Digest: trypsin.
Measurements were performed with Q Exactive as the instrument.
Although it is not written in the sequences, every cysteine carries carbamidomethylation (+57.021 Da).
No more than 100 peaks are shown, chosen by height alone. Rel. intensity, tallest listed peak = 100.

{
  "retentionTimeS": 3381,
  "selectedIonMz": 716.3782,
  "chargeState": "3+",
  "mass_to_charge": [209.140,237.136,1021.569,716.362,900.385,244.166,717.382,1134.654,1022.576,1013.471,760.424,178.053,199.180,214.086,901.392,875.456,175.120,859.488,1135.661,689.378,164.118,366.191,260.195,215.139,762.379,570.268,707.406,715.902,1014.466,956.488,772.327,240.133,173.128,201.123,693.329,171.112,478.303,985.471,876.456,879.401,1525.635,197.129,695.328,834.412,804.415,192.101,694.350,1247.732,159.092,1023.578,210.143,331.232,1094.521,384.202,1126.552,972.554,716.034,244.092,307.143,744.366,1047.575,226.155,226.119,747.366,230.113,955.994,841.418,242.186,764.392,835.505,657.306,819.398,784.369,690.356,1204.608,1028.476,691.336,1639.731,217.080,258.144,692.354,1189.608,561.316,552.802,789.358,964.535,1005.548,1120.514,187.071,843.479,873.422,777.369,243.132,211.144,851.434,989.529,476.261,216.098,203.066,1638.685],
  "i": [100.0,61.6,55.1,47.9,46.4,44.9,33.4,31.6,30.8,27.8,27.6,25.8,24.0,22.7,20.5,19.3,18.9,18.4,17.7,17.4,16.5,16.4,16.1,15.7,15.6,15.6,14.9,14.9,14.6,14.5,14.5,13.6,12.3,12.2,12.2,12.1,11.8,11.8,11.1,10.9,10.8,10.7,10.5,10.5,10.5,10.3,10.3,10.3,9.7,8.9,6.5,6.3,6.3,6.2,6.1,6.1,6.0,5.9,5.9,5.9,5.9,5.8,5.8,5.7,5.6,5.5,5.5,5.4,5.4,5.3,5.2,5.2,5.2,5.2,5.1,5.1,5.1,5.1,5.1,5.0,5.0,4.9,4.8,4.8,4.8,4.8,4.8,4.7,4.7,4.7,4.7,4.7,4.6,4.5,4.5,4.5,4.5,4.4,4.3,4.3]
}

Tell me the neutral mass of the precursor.
That works out to 2146.113 Da: (m/z − 1.00728) × 3.

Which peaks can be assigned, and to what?
int IG: 171.112
int GE: 187.071
int SD: 203.066
a2: 209.140
a2 M+1: 210.143
int DQ-28: 216.098
int ES: 217.080
int TQ: 230.113
b2: 237.136
int EK-18: 240.133
y2-18: 242.186
int DQ: 244.092
int EK: 258.144
y2: 260.195
y3: 331.232
b3-18: 366.191
b3: 384.202
y4: 478.303
b5: 570.268
b6: 657.306
y6: 707.406
b14-18^2+: 762.379
b7: 772.327
y7: 835.505
b8: 900.385
b8 M+1: 901.392
y17^2+: 955.994
y8: 964.535
a9: 985.471
y18^2+: 1005.548
b9: 1013.471
b9 M+1: 1014.466
y9: 1021.569
y9 M+1: 1022.576
y9 M+2: 1023.578
b10: 1126.552
y10: 1134.654
y10 M+1: 1135.661
y11: 1247.732

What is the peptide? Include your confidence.
HVFGESDQLIGEKTQFALK - very high

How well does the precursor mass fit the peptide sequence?
That is an error of +3.2 ppm, since the calculated m/z is 716.3759.